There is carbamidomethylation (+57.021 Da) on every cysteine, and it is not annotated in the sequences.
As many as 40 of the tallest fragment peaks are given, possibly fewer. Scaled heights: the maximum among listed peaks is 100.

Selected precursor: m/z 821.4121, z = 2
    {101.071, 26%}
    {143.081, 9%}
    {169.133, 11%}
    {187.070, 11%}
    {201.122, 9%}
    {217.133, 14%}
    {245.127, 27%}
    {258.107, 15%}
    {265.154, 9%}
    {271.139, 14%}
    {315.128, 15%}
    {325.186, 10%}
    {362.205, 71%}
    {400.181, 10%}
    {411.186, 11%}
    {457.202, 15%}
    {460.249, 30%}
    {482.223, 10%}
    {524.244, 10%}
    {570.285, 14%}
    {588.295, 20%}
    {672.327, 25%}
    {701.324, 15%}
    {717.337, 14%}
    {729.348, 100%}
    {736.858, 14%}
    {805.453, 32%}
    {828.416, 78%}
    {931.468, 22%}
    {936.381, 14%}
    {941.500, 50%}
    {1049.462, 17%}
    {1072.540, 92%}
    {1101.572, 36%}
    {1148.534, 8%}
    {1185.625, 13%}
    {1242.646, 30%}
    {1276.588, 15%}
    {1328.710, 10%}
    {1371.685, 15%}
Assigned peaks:
y7: 729.348
y10: 1072.540
y8: 828.416
y9: 941.500
y12: 1242.646
y4: 460.249
imm(Q): 101.071
y6: 672.327
b5: 457.202
y13: 1371.685
b7: 701.324
QEG internal: 315.128
QE internal: 258.107
b3: 271.139
b6: 570.285
y11: 1185.625
EG internal: 187.070
b4: 400.181
b2: 143.081
Best match: AAQEGIMIVGPDTSPR, very strong
Mods: none
Chemical formula: C69H116N20O24S
Mass error: -5.8 ppm
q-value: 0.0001
From protein: S-formylglutathione hydrolase (LOC116303122, A0A6P8IPS6)
Location: 71-86
Termini: one end was not made by the enzyme

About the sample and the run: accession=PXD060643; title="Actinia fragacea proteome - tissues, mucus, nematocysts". The sample derives from Actinia fragacea. The sample: extract: SDT buffer protein extract, trypsin digest. Digest: trypsin. Spectra from Q Exactive HF, fragmentation method HCD.